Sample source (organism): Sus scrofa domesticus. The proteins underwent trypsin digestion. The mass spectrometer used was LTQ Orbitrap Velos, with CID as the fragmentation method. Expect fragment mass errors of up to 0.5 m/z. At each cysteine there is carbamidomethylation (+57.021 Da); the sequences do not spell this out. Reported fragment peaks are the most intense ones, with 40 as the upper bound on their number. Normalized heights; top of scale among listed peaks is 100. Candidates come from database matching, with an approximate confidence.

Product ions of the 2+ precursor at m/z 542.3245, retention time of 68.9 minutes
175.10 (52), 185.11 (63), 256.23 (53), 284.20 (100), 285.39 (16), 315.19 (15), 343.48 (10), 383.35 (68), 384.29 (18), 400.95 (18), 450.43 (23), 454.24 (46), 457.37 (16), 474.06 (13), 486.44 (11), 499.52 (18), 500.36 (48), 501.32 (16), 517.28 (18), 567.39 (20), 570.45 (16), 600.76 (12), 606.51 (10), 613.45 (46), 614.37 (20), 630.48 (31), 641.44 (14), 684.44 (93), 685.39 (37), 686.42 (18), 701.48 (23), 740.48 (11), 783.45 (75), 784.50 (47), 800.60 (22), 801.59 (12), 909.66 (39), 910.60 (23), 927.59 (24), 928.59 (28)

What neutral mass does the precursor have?
Neutral mass = 2 × (m/z − 1.00728) = 1082.634 Da.

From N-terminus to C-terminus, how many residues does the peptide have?
A total of 9 residues.

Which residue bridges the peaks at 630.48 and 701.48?
Gap of 71.00 observed, consistent with residue mass 71.04 for alanine (A).

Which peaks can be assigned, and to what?
175.10 y1+ +R | 517.28 y3+ +WR | 630.48 y4+ +L | 701.48 y5+ +A | 800.60 y6+ +V | 400.95 y6++ | 450.43 y7++ +V | 185.11 b2+ +(+42.01)-AA | 284.20 b3+ +V | 383.35 b4+ +V | 454.24 b5+ +A | 567.39 b6+ +L | 909.66 b8+ +WR | 256.23 a3+ | 384.29 b4+ isotope | 801.59 y6+ isotope | 910.60 b8+ isotope

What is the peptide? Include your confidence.
1. (+42.01)-AAVVALWRR (confidence 0.99)

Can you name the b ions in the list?
b2, b3, b4, b5, b6 and b8.

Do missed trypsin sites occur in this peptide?
1 skipped, after R8.

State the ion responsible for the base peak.
The peak at m/z 284.20 is b3+: the first 3 residues (AAV), charge 1+.

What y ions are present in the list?
y1, y3, y4, y5, y6 and y7.